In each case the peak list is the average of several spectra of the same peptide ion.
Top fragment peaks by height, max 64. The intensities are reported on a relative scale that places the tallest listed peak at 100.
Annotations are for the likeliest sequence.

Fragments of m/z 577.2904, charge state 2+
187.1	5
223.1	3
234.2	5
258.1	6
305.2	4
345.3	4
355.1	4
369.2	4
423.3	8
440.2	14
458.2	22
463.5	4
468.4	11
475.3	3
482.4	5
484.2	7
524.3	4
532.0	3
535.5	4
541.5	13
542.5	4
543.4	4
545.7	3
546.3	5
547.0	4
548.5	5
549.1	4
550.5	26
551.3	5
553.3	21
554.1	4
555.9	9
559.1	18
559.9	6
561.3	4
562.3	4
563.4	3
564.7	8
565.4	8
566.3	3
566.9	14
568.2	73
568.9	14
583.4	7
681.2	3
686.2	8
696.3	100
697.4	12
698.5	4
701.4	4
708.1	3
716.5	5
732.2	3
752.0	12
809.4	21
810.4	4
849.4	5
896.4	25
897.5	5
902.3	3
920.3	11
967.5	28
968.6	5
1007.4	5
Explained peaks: 234.2 y2 +SK, 305.2 y3 +A, 468.4 y4 +Y, 696.3 y6 +ID, 809.4 y7 +L, 896.4 y8 +S, 967.5 y9 +A, 484.2 y9++, 187.1 b2 +GE, 258.1 b3 +A, 458.2 b5 +SL, 849.4 b8 +IDY, 920.3 b9 +A, 1007.4 b10 +S, 440.2 b5-H2O, 553.3 b6-H2O, 902.3 b9-H2O, 568.2 parent-H2O++, 697.4 y6 13C, 810.4 y7 13C, 897.5 y8 13C, 968.6 y9 13C
Sequence: GEASLIDYASK
P(correct): 99%
Mods: none; Chemical formula: C50H80N12O19; Source protein: Histidinol dehydrogenase (his2, Q9P777); Position in protein: 50-60; Species: Schizosaccharomyces pombe; Stretches of unproven order: G1-E2, I6-D7

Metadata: The sample was taken from Schizosaccharomyces pombe. Ions fragmented via CID. Fragments were measured at unit resolution, so match them within 0.5 m/z.